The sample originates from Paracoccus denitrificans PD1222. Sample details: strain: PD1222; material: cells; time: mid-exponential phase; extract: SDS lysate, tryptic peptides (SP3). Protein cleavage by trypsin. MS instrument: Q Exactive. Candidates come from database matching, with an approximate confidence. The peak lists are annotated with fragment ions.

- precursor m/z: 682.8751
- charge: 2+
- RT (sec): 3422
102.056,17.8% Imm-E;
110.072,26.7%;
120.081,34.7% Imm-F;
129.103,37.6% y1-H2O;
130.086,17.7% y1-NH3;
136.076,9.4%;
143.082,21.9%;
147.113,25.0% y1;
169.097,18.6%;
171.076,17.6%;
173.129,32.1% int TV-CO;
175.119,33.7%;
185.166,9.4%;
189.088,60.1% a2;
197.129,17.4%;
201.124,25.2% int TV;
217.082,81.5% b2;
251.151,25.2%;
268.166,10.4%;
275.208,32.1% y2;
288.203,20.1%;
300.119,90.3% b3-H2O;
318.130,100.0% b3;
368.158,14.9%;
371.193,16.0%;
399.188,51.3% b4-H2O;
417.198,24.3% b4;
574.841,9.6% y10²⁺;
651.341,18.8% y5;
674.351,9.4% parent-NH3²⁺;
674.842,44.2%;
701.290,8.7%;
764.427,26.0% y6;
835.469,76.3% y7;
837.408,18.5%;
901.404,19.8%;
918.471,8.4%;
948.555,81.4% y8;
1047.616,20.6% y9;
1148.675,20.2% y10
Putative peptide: SETVIALNFDKK
Assignment confidence: 99%
Mods: none
Calculated mass: 1363.7347 Da
Precursor error: +0.7 ppm
Matched intensity: 72%
Bonds covered: 8 of 11
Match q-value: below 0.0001
Residues the ladder does not order: S1-E2, N8-D10